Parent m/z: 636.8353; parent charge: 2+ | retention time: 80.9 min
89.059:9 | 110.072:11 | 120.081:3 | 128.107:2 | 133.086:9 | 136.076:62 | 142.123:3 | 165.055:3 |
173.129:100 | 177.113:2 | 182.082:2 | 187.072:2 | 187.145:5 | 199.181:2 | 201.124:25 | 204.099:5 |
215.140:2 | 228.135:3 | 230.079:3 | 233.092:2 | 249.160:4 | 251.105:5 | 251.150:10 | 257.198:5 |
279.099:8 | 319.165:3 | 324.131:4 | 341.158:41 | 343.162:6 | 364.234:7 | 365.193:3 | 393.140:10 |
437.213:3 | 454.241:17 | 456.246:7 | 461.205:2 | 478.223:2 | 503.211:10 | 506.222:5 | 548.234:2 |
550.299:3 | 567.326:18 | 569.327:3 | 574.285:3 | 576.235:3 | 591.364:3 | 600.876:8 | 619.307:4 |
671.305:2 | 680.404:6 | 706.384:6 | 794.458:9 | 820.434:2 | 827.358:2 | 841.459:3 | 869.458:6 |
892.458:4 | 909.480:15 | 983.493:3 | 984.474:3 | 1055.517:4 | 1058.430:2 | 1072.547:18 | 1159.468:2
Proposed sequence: SLYDNILLHNA
Est. probability: 0.99
Monoisotopic mass: 1271.6510 Da
Precursor error: +4.0 ppm
Cleavages seen: 8 of 10
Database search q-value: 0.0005
From protein: Lysosomal-trafficking regulator (LYST, Q99698)
Position in protein: 2437-2447
Organism: Homo sapiens
Measured neutral mass: 1271.656 Da
Stretches of unproven order: S1-L2, N10-A11
Peak assignments: immonium H 110.072; immonium Y 136.076; a2+ 173.129; y2-NH3+ 187.072; b2+ 201.124; y2+ 204.099; NI internal 228.135; DN internal 230.079; YD-CO internal 251.105; LH internal 251.150; YD internal 279.099; y3-NH3+ 324.131; y3+ 341.158; DNI internal 343.162; LLH internal 364.234; LHN internal 365.193; YDN internal 393.140; y4-NH3+ 437.213; y4+ 454.241; DNIL internal 456.246; b4-H2O+ 461.205; LYDN internal 506.222; y5-NH3+ 550.299; y5+ 567.326; b5-NH3+ 576.235; y6+ 680.404; y7+ 794.458; y8-NH3+ 892.458; y8+ 909.480; y9-NH3+ 1055.517; y9+ 1072.547

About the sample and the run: The sample was taken from Homo sapiens. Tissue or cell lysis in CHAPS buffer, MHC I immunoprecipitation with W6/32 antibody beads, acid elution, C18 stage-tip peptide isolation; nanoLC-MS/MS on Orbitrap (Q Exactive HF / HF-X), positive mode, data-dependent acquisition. Experimental condition: extract: MHC class I immunoprecipitated peptides. No protease digestion was performed before the peptides were measured.